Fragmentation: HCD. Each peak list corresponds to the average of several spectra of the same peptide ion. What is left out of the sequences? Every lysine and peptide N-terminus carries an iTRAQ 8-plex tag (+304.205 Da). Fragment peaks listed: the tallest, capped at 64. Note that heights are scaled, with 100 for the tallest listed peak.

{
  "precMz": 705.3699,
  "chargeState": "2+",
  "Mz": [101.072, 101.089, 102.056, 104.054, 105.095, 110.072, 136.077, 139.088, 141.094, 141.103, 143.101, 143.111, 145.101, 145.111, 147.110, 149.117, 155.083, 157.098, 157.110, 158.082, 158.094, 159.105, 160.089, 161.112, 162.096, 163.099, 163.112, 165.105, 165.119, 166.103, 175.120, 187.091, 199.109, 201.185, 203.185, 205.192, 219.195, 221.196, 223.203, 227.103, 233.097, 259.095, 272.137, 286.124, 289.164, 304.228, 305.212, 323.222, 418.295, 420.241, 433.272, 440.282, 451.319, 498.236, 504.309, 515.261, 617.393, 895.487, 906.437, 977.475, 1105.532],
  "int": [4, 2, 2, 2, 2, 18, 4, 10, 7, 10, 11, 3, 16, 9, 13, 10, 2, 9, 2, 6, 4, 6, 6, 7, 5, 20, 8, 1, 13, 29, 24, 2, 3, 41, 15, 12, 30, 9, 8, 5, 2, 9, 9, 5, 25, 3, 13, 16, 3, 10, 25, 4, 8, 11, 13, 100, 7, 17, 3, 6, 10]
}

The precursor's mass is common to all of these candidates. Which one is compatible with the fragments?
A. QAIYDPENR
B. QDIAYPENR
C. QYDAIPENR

A, sequence QAIYDPENR. Counting the matched b and y ions gives 9 for A, 6 for B and 6 for C.

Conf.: confident, 99%
Peak assignments:
y1	175.12
y2	289.16
y4	515.26
y7	906.44
y8	977.48
b1	433.27
b2	504.31
b3	617.39
b5	895.49
y1-H2O	157.11
y1-NH3	158.09
y2-NH3	272.14
y4-NH3	498.24
imm(Q)	101.07
imm(E)	102.06
imm(Y)	136.08
tag ion	305.21